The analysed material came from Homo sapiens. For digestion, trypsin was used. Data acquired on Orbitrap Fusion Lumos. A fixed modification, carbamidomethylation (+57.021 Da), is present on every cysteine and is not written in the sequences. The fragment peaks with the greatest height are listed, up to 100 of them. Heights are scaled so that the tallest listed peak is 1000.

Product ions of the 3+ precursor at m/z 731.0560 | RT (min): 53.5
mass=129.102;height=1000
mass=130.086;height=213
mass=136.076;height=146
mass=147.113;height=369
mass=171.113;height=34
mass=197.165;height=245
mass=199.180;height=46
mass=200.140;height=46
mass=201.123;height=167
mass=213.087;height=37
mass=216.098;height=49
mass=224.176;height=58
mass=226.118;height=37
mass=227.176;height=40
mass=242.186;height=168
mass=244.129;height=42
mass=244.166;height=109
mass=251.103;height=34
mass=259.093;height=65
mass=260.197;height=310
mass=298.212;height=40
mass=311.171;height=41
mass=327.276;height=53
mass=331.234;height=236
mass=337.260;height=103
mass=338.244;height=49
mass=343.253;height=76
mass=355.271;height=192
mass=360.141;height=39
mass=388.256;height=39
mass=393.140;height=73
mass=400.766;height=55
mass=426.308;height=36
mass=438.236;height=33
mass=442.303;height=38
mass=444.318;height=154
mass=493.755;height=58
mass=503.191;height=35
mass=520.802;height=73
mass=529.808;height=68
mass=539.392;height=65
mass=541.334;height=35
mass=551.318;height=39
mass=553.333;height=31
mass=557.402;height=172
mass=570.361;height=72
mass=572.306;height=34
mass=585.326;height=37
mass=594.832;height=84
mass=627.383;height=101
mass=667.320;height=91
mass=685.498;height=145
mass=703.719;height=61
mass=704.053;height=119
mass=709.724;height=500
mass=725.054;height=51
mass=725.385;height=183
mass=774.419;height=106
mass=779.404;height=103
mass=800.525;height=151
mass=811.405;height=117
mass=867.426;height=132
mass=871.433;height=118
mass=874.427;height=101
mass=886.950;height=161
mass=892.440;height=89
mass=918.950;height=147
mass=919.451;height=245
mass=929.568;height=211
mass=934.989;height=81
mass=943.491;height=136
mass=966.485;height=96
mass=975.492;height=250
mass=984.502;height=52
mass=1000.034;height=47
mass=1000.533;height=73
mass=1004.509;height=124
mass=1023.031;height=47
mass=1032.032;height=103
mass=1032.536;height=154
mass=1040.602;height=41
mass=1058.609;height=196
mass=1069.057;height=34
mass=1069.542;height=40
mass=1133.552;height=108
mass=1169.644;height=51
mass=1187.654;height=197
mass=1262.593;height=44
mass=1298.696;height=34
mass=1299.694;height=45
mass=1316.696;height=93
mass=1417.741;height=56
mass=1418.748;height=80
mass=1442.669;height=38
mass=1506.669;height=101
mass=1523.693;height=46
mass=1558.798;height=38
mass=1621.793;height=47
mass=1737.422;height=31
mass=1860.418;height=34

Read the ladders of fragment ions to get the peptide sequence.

Precursor neutral mass is 2190.146 Da (m/z 731.0560, charge state 3+).

y ladder from the C-terminus, baseline water + proton = 19.018:
y1 147.113: +128.095 = K
y2 260.197: +113.084 = L/I
y3 331.234: +71.037 = A
y4 444.318: +113.084 = L/I
y5 557.402: +113.084 = L/I
y6 685.498: +128.096 = K
y7 800.525: +115.027 = D
y8 929.568: +129.043 = E
y9 1058.609: +129.041 = E
y10 1187.654: +129.045 = E
y11 1316.696: +129.042 = E
y12 1417.741: +101.045 = T
y14 1621.793: +204.052 = tentatively G + M(+15.99), order unknown
Between the last y ion and the whole peptide (MH+): 569.36 = a gap of unknown composition

Beginning at a proton (1.007), read the b ions from the N-terminus:
b2 242.186: +241.179 = tentatively K + L/I, order unknown
b3 355.271: +113.085 = L/I
b4 442.303: +87.032 = S
b5 570.361: +128.058 = Q
b6 627.383: +57.022 = G
b7 774.419: +147.036 = M(+15.99)
b9 1004.509: +230.090 = tentatively E + T, or M + V, order unknown
b10 1133.552: +129.043 = E
b11 1262.593: +129.041 = E
b13 1506.669: +244.076 = tentatively D + E, or M(+15.99) + P, order unknown

Reading, N- to C-terminus: [241.179]LSQGM[Oxidation]TEEEEDKLLALK (unresolved stretches are given as masses). L stands for leucine or isoleucine, which have the same mass.

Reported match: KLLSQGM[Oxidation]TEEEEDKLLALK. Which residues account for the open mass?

KL weighs 241.179, for the gap of 241.179.
Its calculated mass is 2190.145 Da, and the precursor gives 2190.146.

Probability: 99%
Annotation: {"y1": 147.113, "y2": 260.197, "y3": 331.234, "y4": 444.318, "y5": 557.402, "y6": 685.498, "y6²⁺": 343.253, "y7": 800.525, "y7²⁺": 400.766, "y8": 929.568, "y9": 1058.609, "y9²⁺": 529.808, "y10": 1187.654, "y11": 1316.696, "y12": 1417.741, "y14": 1621.793, "y14²⁺": 811.405, "y16²⁺": 918.950, "y17²⁺": 975.492, "y18²⁺": 1032.032, "b2": 242.186, "b3": 355.271, "b4": 442.303, "b5": 570.361, "b6": 627.383, "b7": 774.419, "b8²⁺": 438.236, "b9": 1004.509, "b10": 1133.552, "b11": 1262.593, "b13": 1506.669, "b15²⁺": 874.427, "b17²⁺": 966.485, "b18²⁺": 1023.031, "y1-H2O": 129.102, "y1-NH3": 130.086, "y4-H2O": 426.308, "y9-H2O": 1040.602, "y9-H2O²⁺": 520.802, "y10-H2O": 1169.644, "y10-H2O²⁺": 585.326, "y11-H2O": 1298.696, "y14-CH4SO²⁺": 779.404, "y16-CH4SO²⁺": 886.950, "y17-CH4SO²⁺": 943.491, "y18-CH4SO²⁺": 1000.034, "b2-H2O": 224.176, "b3-H2O": 337.260, "b3-NH3": 338.244, "b5-NH3": 553.333, "b9-H2O²⁺": 493.755, "b13-CH4SO": 1442.669, "a3": 327.276, "prec-CH4SO³⁺": 709.724, "prec-H2O³⁺": 725.054, "prec-NH3³⁺": 725.385, "LL-CO internal": 199.180, "LS internal": 201.123, "SQ internal": 216.098, "LL internal": 227.176, "DK internal": 244.129, "EE internal": 259.093, "LLA internal": 298.212, "TEE internal": 360.141, "y16²⁺ isotope": 919.451, "y18-CH4SO²⁺ isotope": 1000.533, "y18²⁺ isotope": 1032.536, "y11-H2O isotope": 1299.694, "y12 isotope": 1418.748}